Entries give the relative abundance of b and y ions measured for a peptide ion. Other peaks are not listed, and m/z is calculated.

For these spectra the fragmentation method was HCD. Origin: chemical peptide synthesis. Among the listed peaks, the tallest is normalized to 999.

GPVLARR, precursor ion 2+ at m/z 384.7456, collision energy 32
155.081 647 b2
175.119 999 y1
254.150 88 b3
356.235 232 y6^2
515.341 223 y4
594.372 93 b6
614.410 78 y5

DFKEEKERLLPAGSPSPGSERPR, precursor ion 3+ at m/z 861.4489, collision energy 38
175.119 519 y1
214.640 201 y3^2
263.103 52 b2
272.172 589 y2
391.198 350 b3
399.714 999 y7^2
428.273 191 y3
443.230 133 y8^2
491.757 717 y9^2
520.240 259 b4
531.764 186 b8^2
535.273 187 y10^2
557.315 63 y4
563.784 122 y11^2
588.306 118 b9^2
599.302 54 y12^2
644.347 84 y5
644.848 202 b10^2
647.829 470 y13^2
649.283 58 b5
693.375 61 b11^2
701.369 125 y6
704.371 94 y14^2
757.404 135 b13^2
760.913 70 y15^2
777.378 64 b6
798.422 679 y7
800.920 70 b14^2
838.963 79 y16^2
885.454 214 y8
903.484 91 y17^2
967.532 122 y18^2
982.506 405 y9
1032.053 131 y19^2
1062.521 55 b8
1069.538 71 y10
1096.575 151 y20^2
1126.560 92 y11
1156.088 54 b21^2
1160.622 72 y21^2
1204.614 155 b22^2
1288.690 113 b10
1294.650 120 y13

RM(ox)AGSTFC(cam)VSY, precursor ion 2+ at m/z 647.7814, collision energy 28
182.081 688 y1
269.113 999 y2
368.182 72 y3
375.181 117 b3
384.179 90 b7^2
432.202 34 b4
464.194 223 b8^2
513.728 83 b9^2
519.234 58 b5
528.212 47 y4
620.282 218 b6
767.350 568 b7
863.360 95 y7
927.381 616 b8
1026.450 715 b9
1113.482 71 b10

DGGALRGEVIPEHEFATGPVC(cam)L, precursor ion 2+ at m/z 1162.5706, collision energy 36
230.077 57 b3
292.133 624 y2
301.114 63 b4
391.201 31 y3
488.254 232 y4
533.288 15 b11^2
545.275 172 y5
570.299 100 b6
646.323 106 y6
666.339 277 b13^2
717.360 88 y7
730.860 609 b14^2
756.363 211 b8
804.394 278 b15^2
839.913 170 b16^2
855.432 311 b9
864.428 35 y8
890.437 37 b17^2
918.947 49 b18^2
967.474 44 b19^2
968.516 999 b10
1017.008 38 b20^2
1097.023 17 b21^2
1194.611 308 b12
1331.670 73 b13
1356.625 50 y12
1460.713 39 b14

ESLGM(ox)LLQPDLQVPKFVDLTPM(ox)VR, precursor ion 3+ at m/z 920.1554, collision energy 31
175.119 123 y1
217.082 133 b2
274.187 23 y2
330.166 32 b3
424.221 132 y7^2
518.276 231 y4
534.223 99 b5
619.323 202 y5
647.307 110 b6
659.863 331 y11^2
709.397 80 y12^2
732.407 345 y6
760.391 72 b7
773.427 48 y13^2
829.969 185 y14^2
847.434 210 y7
887.482 40 y15^2
888.450 117 b8
936.008 850 y16^2
946.503 151 y8
985.502 25 b9
1000.038 140 y17^2
1056.580 164 y18^2
1093.571 192 y9
1113.122 65 y19^2
1213.613 29 b11
1215.150 33 y21^2
1221.666 56 y10
1318.719 999 y11
1417.787 128 y12
1545.846 31 y13
1871.010 50 y16

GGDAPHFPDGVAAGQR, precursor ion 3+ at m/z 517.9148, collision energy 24
115.050 38 b2
175.119 26 y1
216.122 35 y4^2
230.077 117 b3
251.640 235 y5^2
301.114 69 b4
301.174 27 y6^2
303.178 24 y2
329.685 15 y7^2
360.199 479 y3
390.177 24 b8^2
431.236 592 y4
435.725 45 y9^2
476.201 82 b10^2
502.273 999 y5
509.259 129 y10^2
525.736 257 b11^2
561.254 198 b12^2
577.789 51 y11^2
626.315 296 y12^2
661.834 78 y13^2
682.294 46 b7
719.347 119 y14^2
870.443 39 y9
894.374 43 b9
951.396 207 b10
1050.464 126 b11